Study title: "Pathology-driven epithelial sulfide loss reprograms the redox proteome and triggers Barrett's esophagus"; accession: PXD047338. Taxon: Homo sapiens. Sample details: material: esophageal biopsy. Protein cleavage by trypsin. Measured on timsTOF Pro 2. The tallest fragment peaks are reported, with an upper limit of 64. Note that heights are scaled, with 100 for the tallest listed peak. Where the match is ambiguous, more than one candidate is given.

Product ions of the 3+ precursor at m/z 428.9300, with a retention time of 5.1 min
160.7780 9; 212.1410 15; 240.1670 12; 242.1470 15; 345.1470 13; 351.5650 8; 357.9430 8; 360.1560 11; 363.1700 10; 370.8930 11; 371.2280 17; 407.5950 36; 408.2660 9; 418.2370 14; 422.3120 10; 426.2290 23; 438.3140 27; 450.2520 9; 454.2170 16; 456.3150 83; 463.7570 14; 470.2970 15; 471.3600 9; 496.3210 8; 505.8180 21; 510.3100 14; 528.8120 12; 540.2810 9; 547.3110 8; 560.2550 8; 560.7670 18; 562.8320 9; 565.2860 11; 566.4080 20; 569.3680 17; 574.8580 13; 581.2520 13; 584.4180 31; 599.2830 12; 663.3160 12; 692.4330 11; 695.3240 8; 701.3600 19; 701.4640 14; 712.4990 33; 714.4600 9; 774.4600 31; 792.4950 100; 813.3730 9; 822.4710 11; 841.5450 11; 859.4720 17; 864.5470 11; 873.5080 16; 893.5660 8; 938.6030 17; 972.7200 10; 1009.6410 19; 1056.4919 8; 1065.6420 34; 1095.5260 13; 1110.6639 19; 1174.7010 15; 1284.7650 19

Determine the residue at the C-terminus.
K, that is, lysine.

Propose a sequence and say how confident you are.
M(ox)KAPEKKPLVK - almost certain, 99%

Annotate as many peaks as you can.
407.5950: p-CH4SO+++, 426.2290: internal KAPE, 456.3150: y4, 463.7570: b8++, 569.3680: y10++, 701.3600: b6, 712.4990: y6, 841.5450: y7, 938.6030: y8, 1009.6410: y9, 1284.7650: p

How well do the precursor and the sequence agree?
Theoretical m/z 428.9285; mass error +3.6 ppm.

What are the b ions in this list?
b6 and b8.

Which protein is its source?
Catenin alpha-1 (CTNNA1, P35221), residues 861 to 871; the same sequence is also encoded elsewhere (other genes: 1).

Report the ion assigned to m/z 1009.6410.
m/z 1009.6410: y9, the last 9 residues (APEKKPLVK), charge 1+.